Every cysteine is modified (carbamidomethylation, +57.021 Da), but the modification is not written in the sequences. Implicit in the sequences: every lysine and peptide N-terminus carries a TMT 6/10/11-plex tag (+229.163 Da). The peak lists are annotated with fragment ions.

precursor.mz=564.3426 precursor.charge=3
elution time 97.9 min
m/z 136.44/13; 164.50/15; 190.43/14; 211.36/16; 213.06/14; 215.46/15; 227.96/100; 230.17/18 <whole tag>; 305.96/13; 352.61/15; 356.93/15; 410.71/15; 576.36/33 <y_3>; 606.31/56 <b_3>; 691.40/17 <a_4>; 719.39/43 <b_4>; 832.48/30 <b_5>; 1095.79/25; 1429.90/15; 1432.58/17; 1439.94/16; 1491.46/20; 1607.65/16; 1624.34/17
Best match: FDNILLAVAEK [0.90]
Modified residues: only the fixed ones
Molecular formula: C73[13C]8H133N15[15N]2O21
Bond coverage: 4 of 10
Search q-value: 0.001

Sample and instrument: Source organism: Drosophila melanogaster. Digestion enzyme: trypsin. Fragmentation by HCD; spectra measured on Orbitrap Fusion.